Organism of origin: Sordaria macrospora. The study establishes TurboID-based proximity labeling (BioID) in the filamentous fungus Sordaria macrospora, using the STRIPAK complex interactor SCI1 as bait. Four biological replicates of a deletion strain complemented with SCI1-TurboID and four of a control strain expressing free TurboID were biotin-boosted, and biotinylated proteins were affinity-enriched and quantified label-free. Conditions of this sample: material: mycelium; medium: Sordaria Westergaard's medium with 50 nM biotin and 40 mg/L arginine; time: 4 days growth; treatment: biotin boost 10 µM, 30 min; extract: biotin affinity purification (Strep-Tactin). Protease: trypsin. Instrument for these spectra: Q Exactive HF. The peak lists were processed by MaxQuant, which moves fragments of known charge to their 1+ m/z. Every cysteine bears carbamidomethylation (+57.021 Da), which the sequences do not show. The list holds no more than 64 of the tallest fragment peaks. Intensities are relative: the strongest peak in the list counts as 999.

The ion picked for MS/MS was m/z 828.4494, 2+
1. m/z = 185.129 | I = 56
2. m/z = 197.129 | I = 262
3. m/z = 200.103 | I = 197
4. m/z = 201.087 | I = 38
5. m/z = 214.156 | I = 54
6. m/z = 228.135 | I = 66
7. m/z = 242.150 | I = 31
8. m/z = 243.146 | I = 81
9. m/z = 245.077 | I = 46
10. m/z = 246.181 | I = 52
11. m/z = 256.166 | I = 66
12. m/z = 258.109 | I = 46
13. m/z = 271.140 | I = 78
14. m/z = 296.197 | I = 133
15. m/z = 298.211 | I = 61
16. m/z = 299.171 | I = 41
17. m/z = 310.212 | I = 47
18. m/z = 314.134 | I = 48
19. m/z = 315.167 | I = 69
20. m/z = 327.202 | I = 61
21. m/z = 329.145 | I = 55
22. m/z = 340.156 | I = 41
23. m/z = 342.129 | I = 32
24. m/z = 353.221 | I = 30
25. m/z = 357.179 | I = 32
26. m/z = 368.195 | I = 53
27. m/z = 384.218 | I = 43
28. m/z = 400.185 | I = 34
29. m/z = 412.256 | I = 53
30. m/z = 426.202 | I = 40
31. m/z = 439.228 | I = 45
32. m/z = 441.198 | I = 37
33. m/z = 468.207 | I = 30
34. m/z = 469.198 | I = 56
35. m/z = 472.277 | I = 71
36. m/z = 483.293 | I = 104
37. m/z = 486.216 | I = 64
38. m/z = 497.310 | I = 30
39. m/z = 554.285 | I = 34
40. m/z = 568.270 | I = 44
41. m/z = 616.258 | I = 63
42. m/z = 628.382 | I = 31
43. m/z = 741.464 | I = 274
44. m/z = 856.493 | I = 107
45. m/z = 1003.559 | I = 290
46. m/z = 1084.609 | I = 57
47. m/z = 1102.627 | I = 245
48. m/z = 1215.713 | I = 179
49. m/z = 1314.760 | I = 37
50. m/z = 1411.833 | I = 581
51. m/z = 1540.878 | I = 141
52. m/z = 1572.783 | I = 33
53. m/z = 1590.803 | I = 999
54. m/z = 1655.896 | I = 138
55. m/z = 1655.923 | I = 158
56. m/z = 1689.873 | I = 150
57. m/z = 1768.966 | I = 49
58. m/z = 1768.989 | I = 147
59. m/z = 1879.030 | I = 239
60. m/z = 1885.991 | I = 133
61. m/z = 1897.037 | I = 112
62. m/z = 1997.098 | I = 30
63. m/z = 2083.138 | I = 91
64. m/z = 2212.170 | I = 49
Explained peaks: 246.18 -> y2 +VK, 472.28 -> y4 +PE, 628.38 -> y5 +R, 741.46 -> y6 +L, 856.49 -> y7 +D, 1003.56 -> y8 +F, 1102.63 -> y9 +V, 1215.71 -> y10 +L, 1411.83 -> y12 +PV, 1540.88 -> y13 +E, 245.08 -> b2 +DE, 342.13 -> b3 +P, 441.20 -> b4 +V, 554.29 -> b5 +L, 1084.61 -> y9-H2O, 314.13 -> a3, 1655.90 -> precursor, 310.21 -> int. PVL
First choice: DEPVLVFDLRPEVK (very strong)
Calculated monoisotopic mass: 1654.8930 Da
Precursor mass error: -5.3 ppm
Backbone bonds with an ion: 11 of 13
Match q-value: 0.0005
Source protein: 5-methyltetrahydropteroyltriglutamate--homocysteine S-methyltransferase (SMACR_05345, A0A8S8ZWH3)
Residues: 209-222
Measured neutral mass: 1654.884 Da
Order taken from the database: P11-E12, V13-K14